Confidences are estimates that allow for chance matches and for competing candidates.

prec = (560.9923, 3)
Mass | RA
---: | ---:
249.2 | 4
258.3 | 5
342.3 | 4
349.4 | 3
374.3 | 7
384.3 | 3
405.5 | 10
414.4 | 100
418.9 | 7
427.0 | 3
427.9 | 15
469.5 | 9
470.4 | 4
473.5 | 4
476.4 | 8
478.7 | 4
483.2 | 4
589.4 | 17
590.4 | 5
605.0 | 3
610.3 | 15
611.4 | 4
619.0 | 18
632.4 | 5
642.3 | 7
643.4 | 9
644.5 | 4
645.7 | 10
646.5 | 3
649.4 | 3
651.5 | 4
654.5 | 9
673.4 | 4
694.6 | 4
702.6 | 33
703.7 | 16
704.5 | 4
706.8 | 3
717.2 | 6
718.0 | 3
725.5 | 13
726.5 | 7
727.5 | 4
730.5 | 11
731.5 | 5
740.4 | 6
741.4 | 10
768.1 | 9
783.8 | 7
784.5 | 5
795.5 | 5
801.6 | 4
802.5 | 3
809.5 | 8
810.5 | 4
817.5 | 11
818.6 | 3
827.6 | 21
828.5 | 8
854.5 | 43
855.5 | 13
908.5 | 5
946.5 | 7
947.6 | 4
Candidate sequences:
1) GRGIILDEPSVVAVQK, 99%
Mods: none
Formula: C74H129N21O23
Theoretical neutral mass: 1679.9570 Da
Share of listed intensity explained: 50%
Bond coverage: 8 of 15
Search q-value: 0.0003
Protein: Cell shape-determining protein MreB (mreB, A0A150WCL3)
Residues: 30-45
Organism: Bdellovibrio bacteriovorus
Peaks accounted for: y3 = 374.3; y6 = 643.4; y7 = 730.5; y8 = 827.6; y8²⁺ = 414.4; y12²⁺ = 649.4; b4 = 384.3; b7 = 725.5; b8 = 854.5; b8²⁺ = 427.9; b12²⁺ = 619.0; b13²⁺ = 654.5; b15²⁺ = 768.1; y6 13C = 644.5; b7 13C = 726.5; y7 13C = 731.5; y8 13C = 828.5; b8 13C = 855.5

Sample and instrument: Protease: trypsin. Fragmented by CID. Fragments were measured at unit resolution, so match them within 0.5 m/z.